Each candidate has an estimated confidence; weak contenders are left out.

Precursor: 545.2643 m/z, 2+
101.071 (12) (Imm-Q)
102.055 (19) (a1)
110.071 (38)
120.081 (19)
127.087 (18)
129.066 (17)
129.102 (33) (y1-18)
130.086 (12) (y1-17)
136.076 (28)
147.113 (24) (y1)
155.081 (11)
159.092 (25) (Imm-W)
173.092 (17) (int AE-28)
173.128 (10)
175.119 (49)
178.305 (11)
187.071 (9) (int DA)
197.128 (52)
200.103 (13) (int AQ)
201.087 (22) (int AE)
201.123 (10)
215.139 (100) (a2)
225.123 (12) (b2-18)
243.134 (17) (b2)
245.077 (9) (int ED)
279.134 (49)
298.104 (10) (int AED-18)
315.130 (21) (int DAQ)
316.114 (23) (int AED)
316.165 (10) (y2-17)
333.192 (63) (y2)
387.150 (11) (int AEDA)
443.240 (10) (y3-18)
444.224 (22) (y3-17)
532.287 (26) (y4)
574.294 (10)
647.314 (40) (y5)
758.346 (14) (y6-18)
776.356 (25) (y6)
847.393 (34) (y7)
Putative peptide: ELAEDAQWK
How sure: 99%
Could also be: none found
PTMs: none; Elemental formula: C48H72N12O17; Precursor mass error: +0.2 ppm; Matched intensity: 66%; Species: Scylla paramamosain

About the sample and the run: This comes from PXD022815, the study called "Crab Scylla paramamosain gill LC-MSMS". Sample: Scylla paramamosain. Enzyme: trypsin. These are HCD spectra acquired on Orbitrap Fusion Lumos.